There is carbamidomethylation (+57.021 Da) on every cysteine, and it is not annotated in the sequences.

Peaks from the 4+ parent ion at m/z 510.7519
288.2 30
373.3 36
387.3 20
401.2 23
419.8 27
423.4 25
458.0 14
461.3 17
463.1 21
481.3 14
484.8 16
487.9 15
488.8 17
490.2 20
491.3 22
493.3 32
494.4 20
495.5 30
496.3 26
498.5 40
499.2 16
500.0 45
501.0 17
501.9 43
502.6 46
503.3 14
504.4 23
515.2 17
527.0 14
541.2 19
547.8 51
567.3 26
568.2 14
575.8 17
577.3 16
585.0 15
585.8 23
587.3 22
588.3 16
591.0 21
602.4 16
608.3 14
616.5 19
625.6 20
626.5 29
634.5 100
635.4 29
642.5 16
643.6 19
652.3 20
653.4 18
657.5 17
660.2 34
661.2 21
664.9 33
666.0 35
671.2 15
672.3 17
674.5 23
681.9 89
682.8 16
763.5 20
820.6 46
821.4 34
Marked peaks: {"y2": 288.2, "y3": 401.2, "y4": 515.2, "y8++": 527.0, "y9++": 591.0, "y10++": 634.5, "b5": 660.2, "b6++": 387.3, "b10++": 616.5, "b11++": 681.9, "b12++": 763.5, "b13++": 820.6}
Leading candidate: WKDDDISQKDMYNIIR 99%
Calculated mass: 2038.9782 Da
Precursor error: +0.1 ppm
Cleavages seen: 9 of 15
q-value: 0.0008
From protein: Holocytochrome c-type synthase (Hccs, P53702)
Protein's organism: Mus musculus
Residues the ladder does not order: W1-D5, K9-D10, I15-R16

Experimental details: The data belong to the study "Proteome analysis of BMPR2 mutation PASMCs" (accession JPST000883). The sample material stems from Mus musculus. Sample conditions: material: pulmonary artery smooth muscle cells; genotype: BMPR2 mutant, PERK conditional knockout; treatment: hypoxia. Enzyme: trypsin. Instrument for these spectra: Orbitrap Fusion ETD. MS2 resolution: low (0.5 m/z tolerance).